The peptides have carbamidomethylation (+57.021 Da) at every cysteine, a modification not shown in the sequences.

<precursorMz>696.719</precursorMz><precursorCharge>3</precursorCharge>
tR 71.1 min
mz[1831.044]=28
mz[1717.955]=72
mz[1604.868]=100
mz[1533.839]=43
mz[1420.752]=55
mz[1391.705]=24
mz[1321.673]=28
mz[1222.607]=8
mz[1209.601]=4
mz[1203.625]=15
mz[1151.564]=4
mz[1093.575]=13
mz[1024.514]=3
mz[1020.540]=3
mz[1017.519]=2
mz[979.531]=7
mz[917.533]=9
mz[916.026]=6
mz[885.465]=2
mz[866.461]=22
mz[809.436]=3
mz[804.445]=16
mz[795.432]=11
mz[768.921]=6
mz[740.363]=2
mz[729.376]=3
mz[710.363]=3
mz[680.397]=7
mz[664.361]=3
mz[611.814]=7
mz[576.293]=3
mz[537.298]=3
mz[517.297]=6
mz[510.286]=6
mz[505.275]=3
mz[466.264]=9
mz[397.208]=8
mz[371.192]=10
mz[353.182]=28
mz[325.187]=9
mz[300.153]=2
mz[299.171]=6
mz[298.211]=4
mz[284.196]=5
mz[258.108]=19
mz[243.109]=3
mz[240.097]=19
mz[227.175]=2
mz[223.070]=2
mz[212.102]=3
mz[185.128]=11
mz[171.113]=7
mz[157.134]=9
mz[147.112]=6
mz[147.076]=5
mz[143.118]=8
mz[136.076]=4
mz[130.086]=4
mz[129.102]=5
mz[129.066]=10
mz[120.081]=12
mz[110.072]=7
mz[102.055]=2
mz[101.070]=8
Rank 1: EQLLAIVVAHERPDLQEK, 0.99
Modified residues: none
Formula: C92H154N26O29
Monoisotopic mass: 2087.1375 Da
Share of listed intensity explained: 71%
Bond coverage: 12 of 17
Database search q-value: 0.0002
Source protein: Dynein, axonemal, heavy chain 3, isoform D (Dnah3, Q9VZ77)
Location: 3453-3470
Order not shown by the fragments: E1-Q2, H10-E11, P13-D14, L15-E17
Explained peaks: 147.11 is y_1; 517.30 is y_4; 729.38 is y_6; 885.47 is y_7; 1151.56 is y_9; 576.29 is y_9^2+; 1222.61 is y_10; 611.81 is y_10^2+; 1321.67 is y_11; 1420.75 is y_12; 1533.84 is y_13; 1604.87 is y_14; 1717.96 is y_15; 1831.04 is y_16; 916.03 is y_16^2+; 258.11 is b_2; 371.19 is b_3; 680.40 is b_12^2+; 129.10 is y_1-H2O; 130.09 is y_1-NH3; 240.10 is b_2-H2O; 353.18 is b_3-H2O; 466.26 is b_4-H2O; 537.30 is b_5-H2O; 102.06 is a_1; 143.12 is internal-VA-CO; 157.13 is internal-LA-CO; 171.11 is internal-VA; 185.13 is internal-LA; 227.18 is internal-LL; 284.20 is internal-AIV; 298.21 is internal-LLA; 101.07 is imm Q; 110.07 is imm H

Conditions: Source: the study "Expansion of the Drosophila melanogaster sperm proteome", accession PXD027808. Sampled organism(s): Drosophila melanogaster. Sperm in LDS buffer with reducing agent, 1D SDS-PAGE, in-gel trypsin digestion; nano C18 EASY-spray column, 120 min acetonitrile gradient; Q Exactive, data-dependent Top 20 MS/MS. Enzyme used for proteolysis: trypsin. Instrument of acquisition: Q Exactive.